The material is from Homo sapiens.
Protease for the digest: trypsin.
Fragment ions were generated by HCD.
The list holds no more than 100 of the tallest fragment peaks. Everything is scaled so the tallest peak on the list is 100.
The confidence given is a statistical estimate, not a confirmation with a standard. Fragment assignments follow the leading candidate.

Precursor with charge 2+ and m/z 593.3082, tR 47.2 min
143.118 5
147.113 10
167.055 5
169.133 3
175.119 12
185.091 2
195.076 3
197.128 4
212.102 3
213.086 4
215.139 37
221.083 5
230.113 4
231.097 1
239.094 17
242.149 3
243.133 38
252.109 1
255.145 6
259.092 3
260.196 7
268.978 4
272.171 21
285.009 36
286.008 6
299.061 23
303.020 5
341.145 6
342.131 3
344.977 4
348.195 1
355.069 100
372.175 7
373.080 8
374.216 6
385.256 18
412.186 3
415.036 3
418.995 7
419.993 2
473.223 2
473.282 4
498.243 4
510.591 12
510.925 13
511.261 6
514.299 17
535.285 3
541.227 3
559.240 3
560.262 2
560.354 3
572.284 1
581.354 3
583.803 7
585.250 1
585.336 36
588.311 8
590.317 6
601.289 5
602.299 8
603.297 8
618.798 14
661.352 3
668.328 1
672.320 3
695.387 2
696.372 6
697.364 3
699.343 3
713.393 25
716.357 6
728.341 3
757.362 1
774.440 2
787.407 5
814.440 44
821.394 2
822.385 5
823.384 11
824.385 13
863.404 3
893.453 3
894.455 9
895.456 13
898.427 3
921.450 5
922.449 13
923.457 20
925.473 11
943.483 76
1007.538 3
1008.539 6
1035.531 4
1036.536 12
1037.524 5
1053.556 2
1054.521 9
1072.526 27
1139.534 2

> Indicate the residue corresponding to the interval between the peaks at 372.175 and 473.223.
A difference of 101.048 is observed; it matches threonine (T), residue mass 101.048.

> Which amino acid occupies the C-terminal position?
Arginine, i.e. R.

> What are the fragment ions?
y1 175.119, y2 272.171, y3 385.256, y4 514.299, y5 585.336, y6 713.393, y7 814.440, y8 943.483, y9 1072.526, b2 243.133, b3 372.175, b4 473.223, b6 672.320, y2-NH3 255.145, y6-H2O 695.387, y6-NH3 696.372, y6-H2O 2+ 348.195, y8-H2O 925.473, y9-H2O 1054.521, a2 215.139, int. TQ-H2O 212.102, int. ET-H2O 213.086, int. TQ 230.113, int. ET 231.097, int. Q[Deamidated]E 259.092

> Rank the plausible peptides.
IQ[Deamidated]ETQAELPR (99%)

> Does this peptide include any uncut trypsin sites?
Zero missed sites.

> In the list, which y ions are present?
y1, y2, y3, y4, y5, y6, y7, y8 and y9.

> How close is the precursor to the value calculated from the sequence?
Theoretical m/z 593.3091; mass error -1.6 ppm.